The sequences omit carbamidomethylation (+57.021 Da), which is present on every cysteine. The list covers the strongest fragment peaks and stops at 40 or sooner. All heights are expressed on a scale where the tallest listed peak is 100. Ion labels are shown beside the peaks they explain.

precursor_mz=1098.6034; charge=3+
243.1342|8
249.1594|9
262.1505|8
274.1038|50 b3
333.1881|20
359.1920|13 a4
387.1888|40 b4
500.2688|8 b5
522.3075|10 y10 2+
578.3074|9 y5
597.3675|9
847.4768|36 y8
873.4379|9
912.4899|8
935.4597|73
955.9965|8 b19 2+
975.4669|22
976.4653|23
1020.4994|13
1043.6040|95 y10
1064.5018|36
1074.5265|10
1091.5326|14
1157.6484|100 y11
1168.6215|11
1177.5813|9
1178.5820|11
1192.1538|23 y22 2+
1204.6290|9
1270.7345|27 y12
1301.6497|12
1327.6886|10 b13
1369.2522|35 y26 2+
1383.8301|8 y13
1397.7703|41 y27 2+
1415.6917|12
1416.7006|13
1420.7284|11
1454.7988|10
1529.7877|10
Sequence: SADLLGPSGLPYRPCAGVVLINPVGLVFAGQR - highly likely, 90%
Mods: only the fixed ones
Molecular formula: C149H241N41O41S
Theoretical neutral mass: 3292.7754 Da
Error: +3.9 ppm
Explained intensity: 58%
Backbone bonds with an ion: 12 of 31
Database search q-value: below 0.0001
Source protein: RNA pyrophosphohydrolase (rppH, A1B502)
Position in protein: 2-33
Precursor neutral mass: 3292.788 Da

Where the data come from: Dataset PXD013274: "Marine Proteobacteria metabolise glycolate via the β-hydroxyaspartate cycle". The sample derives from Paracoccus denitrificans PD1222. The sample: strain: PD1222; material: cells; time: mid-exponential phase; extract: SDS lysate, tryptic peptides (SP3). Proteins were subjected to digestion with trypsin. Recorded on Q Exactive.